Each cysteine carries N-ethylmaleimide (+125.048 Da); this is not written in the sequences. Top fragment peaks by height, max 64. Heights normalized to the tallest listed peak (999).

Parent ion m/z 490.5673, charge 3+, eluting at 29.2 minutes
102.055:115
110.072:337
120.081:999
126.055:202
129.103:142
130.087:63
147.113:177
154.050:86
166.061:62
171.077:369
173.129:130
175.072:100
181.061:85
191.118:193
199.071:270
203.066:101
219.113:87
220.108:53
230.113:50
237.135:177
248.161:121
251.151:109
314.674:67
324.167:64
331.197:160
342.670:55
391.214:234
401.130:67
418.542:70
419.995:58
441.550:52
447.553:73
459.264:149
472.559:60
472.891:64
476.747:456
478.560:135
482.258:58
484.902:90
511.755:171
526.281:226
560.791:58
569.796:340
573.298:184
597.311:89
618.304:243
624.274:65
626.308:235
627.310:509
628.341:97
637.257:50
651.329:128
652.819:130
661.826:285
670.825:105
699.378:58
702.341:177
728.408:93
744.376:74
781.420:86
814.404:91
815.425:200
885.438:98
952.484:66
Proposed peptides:
#1 ESDSVHIETSHTK (0.99)
Molecular formula: C60H96N18O25
Intensity explained: 50%
Backbone bonds with an ion: 10 of 12
Neutral mass: 1468.680 Da
Ion assignments: [(102.055, "a1"), (110.072, "imm H"), (129.103, "y1-H2O"), (130.087, "y1-NH3"), (147.113, "y1"), (175.072, "internal SD-CO"), (199.071, "b2-H2O"), (203.066, "internal SD"), (237.135, "internal VH"), (248.161, "y2"), (251.151, "internal HI"), (324.167, "internal SVH"), (342.670, "y6-H2O^2+"), (401.130, "b4-H2O"), (418.542, "y11^3+"), (447.553, "y12^3+"), (476.747, "y8^2+"), (526.281, "y9^2+"), (560.791, "y10-H2O^2+"), (569.796, "y10^2+"), (573.298, "y5"), (618.304, "y11-H2O^2+"), (627.310, "y11^2+"), (637.257, "b6-H2O"), (661.826, "y12-H2O^2+"), (670.825, "y12^2+"), (702.341, "y6"), (815.425, "y7"), (952.484, "y8")]
Another precursor seems to contribute: FATQHADAPQQQK, 3+, precursor 490.58. Ions: b2 219.113, y5 628.341, y6 699.378, y7 814.404, y8 885.438

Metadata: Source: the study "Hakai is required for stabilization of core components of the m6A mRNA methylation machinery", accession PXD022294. The sample was sourced from Drosophila melanogaster. Recorded for this sample: strain: S2R+; material: cells; genotype: control knockdown (lacZ dsRNA). Digestion of the proteins employed trypsin. Instrument: Q Exactive Plus; fragmentation: HCD.